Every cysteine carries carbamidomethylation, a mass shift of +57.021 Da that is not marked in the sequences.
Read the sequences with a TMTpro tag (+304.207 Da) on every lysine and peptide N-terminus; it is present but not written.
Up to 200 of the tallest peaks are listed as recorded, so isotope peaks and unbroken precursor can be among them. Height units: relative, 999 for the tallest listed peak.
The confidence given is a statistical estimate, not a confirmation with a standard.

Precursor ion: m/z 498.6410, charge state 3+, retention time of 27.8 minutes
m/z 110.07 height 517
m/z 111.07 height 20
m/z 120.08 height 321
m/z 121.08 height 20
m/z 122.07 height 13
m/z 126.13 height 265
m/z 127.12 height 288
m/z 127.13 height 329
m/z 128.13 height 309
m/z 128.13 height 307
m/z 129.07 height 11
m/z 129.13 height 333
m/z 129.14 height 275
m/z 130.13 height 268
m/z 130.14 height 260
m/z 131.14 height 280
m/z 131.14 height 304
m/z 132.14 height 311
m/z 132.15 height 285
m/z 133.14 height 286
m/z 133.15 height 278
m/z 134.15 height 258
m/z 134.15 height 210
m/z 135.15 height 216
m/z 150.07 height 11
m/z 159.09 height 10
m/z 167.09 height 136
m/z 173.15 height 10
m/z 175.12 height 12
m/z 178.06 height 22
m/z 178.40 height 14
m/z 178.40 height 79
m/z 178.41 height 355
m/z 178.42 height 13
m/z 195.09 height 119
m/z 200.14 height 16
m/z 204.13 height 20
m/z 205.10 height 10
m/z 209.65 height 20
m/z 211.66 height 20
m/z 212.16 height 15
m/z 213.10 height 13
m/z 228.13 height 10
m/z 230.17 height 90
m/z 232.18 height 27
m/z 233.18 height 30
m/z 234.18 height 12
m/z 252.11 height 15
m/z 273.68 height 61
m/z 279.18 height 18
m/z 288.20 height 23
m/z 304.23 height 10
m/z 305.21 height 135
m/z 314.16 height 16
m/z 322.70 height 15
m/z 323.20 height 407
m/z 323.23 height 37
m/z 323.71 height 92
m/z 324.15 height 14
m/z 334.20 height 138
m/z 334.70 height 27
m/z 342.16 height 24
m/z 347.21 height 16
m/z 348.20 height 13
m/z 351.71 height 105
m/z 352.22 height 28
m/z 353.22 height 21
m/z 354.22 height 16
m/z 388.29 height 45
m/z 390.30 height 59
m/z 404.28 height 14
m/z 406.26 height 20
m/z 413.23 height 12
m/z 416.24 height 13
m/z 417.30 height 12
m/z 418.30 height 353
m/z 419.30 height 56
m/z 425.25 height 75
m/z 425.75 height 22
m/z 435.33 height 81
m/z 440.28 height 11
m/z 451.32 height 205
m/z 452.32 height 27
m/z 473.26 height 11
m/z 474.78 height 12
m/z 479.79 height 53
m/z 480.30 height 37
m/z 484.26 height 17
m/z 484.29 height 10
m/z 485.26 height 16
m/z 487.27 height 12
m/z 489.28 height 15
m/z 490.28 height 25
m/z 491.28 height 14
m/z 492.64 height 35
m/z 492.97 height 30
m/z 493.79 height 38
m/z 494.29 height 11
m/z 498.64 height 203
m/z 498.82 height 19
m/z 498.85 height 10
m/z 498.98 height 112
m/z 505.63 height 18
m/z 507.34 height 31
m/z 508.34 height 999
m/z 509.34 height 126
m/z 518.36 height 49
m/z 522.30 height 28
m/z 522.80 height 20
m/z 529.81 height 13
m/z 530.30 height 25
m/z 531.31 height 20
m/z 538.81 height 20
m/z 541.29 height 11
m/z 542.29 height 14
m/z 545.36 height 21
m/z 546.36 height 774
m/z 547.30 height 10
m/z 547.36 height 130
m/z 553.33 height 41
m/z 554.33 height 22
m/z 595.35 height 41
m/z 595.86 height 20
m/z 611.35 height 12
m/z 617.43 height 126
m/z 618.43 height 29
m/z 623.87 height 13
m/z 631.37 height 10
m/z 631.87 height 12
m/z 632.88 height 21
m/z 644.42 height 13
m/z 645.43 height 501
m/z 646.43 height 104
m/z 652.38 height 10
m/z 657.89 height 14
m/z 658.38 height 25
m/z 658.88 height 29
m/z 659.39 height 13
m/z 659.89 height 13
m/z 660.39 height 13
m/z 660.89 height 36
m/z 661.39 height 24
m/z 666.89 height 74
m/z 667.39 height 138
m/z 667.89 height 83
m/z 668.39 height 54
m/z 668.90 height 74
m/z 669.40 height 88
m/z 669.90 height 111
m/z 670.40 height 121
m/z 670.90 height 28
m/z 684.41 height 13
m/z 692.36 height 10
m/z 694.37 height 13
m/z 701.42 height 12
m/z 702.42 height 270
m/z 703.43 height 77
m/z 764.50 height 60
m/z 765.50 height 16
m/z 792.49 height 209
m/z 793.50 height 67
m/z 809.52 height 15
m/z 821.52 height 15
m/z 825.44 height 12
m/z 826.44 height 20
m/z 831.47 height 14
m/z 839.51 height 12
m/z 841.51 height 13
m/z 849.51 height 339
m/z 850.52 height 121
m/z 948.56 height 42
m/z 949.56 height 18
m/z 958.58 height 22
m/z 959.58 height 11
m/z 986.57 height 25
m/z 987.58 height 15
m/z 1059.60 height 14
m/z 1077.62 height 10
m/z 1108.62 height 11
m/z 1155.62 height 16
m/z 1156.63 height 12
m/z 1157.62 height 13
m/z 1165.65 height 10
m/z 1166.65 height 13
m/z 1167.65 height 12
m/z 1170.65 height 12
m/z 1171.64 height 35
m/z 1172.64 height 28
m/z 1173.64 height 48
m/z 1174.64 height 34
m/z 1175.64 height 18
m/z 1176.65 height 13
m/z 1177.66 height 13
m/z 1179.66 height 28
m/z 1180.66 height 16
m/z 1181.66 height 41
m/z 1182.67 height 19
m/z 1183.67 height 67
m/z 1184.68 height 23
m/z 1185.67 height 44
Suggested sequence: LQVFGHGK (99%)
Elemental formula: C57[13C]14H114N14[15N]4O16 | Monoisotopic mass: 1492.9011 Da | Precursor mass error: +0.0 ppm | Cleavages seen: 7 of 7 | Neutral mass: 1492.901 Da | Cleavage: one end was not made by the enzyme | Residues whose order the peaks leave open: none
Fragment matches: imm H (110.07), imm H+i (111.07), imm F (120.08), imm F+i (121.08), tag reporter (126.13), tag reporter (127.12), tag reporter (127.13), tag reporter (128.13), tag reporter (128.13), tag reporter (129.13), tag reporter (129.14), tag reporter (130.13), tag reporter (130.14), tag reporter (131.14), tag reporter (131.14), tag reporter (132.14), tag reporter (132.15), tag reporter (133.14), tag reporter (133.15), tag reporter (134.15), tag reporter (134.15), tag reporter (135.15), GH-CO internal (167.09), GH internal (195.09), QV-CO internal (200.14), FG internal (205.10), QV internal (228.13), GHG internal (252.11), cleaved tag (305.21), y3(2+) (323.20), y3(2+)+i (323.71), FGH internal (342.16), y4(2+) (351.71), y4(2+)+i (352.22), a1 (390.30), b1 (418.30), b1+i (419.30), y5(2+) (425.25), y5(2+)+i (425.75), y1 (451.32), y1+i (452.32), y6(2+) (474.78), parent-H2O(3+) (492.64), parent-H2O(3+)+i (492.97), b6(2+) (493.79), b6(2+)+i (494.29), parent(3+) (498.64), parent(3+)+i (498.98), y2 (508.34), y2+i (509.34), a2 (518.36), b7(2+) (522.30), b7(2+)+i (522.80), y7-NH3(2+) (530.30), y7(2+) (538.81), b2 (546.36), b2+i (547.36), a3 (617.43), a3+i (618.43), b3 (645.43), b3+i (646.43), y4-H2O (684.41), y4 (702.42), y4+i (703.43), a4 (764.50), a4+i (765.50), b4 (792.49), b4+i (793.50), a5 (821.52), b5 (849.51), b5+i (850.52), y6 (948.56), y6+i (949.56), a6 (958.58), a6+i (959.58), b6 (986.57), b6+i (987.58), y7-NH3 (1059.60)

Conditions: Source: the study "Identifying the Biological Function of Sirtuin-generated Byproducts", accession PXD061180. The sample was prepared from Homo sapiens. Recorded for this sample: strain: HCT116; material: cell lysate; extract: soluble fraction after 48-58 °C heat gradient; multiplexed treatments: water control, O-acetyl-ADP-ribose, ADP-ribose, nicotinamide, NAD, AMP (1 mM each). Protease: trypsin. Fragmentation was carried out by HCD, with Orbitrap Fusion Lumos as the instrument.